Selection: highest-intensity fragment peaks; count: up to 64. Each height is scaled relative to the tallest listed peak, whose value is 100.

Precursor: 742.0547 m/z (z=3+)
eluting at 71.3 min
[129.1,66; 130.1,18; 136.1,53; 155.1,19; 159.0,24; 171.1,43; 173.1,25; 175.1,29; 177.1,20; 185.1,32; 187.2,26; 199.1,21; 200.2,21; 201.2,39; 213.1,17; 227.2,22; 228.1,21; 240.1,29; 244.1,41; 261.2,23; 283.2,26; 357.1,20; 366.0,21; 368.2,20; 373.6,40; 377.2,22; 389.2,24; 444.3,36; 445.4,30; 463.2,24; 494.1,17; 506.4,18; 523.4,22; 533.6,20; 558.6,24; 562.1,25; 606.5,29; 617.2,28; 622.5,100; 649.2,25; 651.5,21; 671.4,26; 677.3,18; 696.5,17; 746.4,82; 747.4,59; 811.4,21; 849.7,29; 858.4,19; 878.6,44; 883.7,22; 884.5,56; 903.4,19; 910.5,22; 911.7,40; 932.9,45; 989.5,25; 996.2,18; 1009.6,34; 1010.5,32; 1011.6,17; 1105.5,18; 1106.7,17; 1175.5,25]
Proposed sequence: VTGFYKDVVLLDQPSVSDNK
Assignment confidence: secure, 99%
Molecular formula: C100H158N24O33; Theoretical neutral mass: 2223.1423 Da; Share of listed intensity explained: 29%; Bonds covered: 9 of 19; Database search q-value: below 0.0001; From protein: Elongation factor Ts (tsf, A0QVB9); Residues: 231-250; Protein's organism: Mycolicibacterium smegmatis; Neutral mass: 2223.142 Da; Stretches of unproven order: V1-T2, G3-K6, D12-Q13, S15-V16, S17-D18, N19-K20
Peak assignments: 129.1 is y1-H2O, 136.1 is imm Y, 173.1 is a2, 201.2 is b2, 240.1 is b3-H2O, 261.2 is y2, 373.6 is y7^2+, 463.2 is y4, 562.1 is b10^2+ or y5, 649.2 is y6, 696.5 is b6, 746.4 is y7, 811.4 is b7, 910.5 is b8 or y16^2+, 989.5 is y9, 1009.6 is b9

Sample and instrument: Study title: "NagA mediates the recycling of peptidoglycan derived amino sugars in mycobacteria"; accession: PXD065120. The sample comes from Mycolicibacterium smegmatis. Experimental condition: material: whole cells; medium: Middlebrook 7H9; time: mid-exponential phase (OD600 0.8); genotype: nagA deletion mutant. The protease here was trypsin. Acquisition instrument: Orbitrap Fusion. Low-resolution MS/MS; allow 0.5 m/z on fragment masses.